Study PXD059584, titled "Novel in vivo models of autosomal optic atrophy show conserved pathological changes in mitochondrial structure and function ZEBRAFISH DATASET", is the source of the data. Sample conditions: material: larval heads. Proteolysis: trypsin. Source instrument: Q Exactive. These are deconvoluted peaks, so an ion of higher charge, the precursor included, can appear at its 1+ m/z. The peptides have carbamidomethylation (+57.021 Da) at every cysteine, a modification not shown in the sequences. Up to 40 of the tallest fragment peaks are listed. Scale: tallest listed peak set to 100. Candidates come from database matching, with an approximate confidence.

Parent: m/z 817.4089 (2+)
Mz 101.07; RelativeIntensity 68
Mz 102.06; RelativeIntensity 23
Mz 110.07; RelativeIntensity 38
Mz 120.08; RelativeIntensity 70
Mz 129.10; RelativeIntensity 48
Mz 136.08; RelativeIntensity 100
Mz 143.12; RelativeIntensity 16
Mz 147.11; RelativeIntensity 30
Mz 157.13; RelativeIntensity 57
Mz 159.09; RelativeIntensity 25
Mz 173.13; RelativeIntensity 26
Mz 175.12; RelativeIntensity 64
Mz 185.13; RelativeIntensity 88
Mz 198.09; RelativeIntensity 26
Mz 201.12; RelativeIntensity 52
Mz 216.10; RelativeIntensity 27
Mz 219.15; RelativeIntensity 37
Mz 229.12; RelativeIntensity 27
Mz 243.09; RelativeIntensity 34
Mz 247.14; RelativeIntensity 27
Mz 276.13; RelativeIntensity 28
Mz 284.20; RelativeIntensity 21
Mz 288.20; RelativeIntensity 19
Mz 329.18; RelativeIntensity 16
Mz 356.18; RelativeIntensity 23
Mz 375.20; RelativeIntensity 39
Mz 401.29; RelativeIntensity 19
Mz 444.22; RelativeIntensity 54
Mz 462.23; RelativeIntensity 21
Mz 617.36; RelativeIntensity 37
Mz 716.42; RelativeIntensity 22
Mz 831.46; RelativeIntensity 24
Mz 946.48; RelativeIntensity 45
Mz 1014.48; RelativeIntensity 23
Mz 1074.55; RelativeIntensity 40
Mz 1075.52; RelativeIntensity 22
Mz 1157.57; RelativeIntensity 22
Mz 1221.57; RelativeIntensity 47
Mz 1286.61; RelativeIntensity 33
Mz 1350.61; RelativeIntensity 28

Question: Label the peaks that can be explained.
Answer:
y1+ +R	175.12
y2+ +L	288.20
y3+ +L	401.29
y5+ +SE	617.36
y6+ +V	716.42
y7+ +D	831.46
y8+ +D	946.48
y9+ +Q	1074.55
y10+ +M[+15.9949]	1221.57
y11+ +E	1350.61
b2+ +AL	185.13
b3+ +V	284.20
y10-CH4SO+	1157.57
a2+	157.13
Imm-Q	101.07
Imm-E	102.06

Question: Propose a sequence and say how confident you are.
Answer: ALVEM[+15.9949]QDDVSELLR
Conf.: high